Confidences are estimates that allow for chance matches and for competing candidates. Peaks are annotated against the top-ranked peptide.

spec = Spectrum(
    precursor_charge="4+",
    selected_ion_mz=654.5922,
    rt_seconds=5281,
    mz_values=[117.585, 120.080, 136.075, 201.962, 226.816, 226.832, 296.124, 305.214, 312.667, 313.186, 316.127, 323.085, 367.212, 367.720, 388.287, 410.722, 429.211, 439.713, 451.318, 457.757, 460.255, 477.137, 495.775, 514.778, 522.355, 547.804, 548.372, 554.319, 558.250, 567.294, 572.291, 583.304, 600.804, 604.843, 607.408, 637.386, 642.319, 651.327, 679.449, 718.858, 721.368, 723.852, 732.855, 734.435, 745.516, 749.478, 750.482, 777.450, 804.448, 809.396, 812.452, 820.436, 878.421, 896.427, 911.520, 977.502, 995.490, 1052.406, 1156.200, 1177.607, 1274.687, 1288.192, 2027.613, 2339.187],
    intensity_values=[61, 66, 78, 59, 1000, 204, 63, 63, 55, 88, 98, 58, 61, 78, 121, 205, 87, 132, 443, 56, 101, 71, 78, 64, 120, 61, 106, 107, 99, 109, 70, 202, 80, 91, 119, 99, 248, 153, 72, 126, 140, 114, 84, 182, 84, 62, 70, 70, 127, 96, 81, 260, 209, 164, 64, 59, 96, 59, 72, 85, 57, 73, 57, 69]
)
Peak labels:
- 451.318: y(1)
- 522.355: y(2)
- 637.386: y(3)
- 734.435: y(4)
- 367.720: y(4)++
- 567.294: b(2)
- 721.368: b(4)
- 820.436: b(5)
- 995.490: y(6)-NH3
- 136.075: immonium Y
- 305.214: cleaved tag
Potential peptides:
1) [TMTpro]-MMPGVVALGEGAWYDPDAK[TMTpro], 90%
Molecular formula: C106[13C]14H185N23[15N]4O33S2; Monoisotopic mass: 2614.3421 Da; Mass error: -0.9 ppm; Cleavages seen: 7 of 18; Measured neutral mass: 2614.340 Da; Stretches of unproven order: M1-M2, P3-G4, V6-D15

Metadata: Digestion was done with trypsin. Measurements were performed with Orbitrap Fusion Lumos as the instrument.